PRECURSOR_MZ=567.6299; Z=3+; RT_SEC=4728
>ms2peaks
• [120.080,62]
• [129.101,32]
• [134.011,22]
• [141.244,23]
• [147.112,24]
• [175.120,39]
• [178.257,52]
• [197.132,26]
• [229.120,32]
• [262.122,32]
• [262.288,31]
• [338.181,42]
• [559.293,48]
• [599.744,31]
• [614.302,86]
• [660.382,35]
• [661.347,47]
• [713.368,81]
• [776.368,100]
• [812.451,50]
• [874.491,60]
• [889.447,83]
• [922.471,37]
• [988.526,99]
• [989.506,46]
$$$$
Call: HFSEIVVIDSHVYR (99%)
Formula: C78H117N21O22; Monoisotopic mass: 1699.8682 Da; Matched intensity: 55%; Cleavages seen: 7 of 13; Precursor neutral mass: 1699.868 Da
Identified fragments: 776.368 (y6), 988.526 (y8), 614.302 (b5), 889.447 (y7), 713.368 (b6), 120.080 (F immonium), 661.347 (y5), 338.181 (y2), 175.120 (y1), 229.120 (int ID)

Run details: Cleaved with trypsin. Precursors were fragmented using HCD.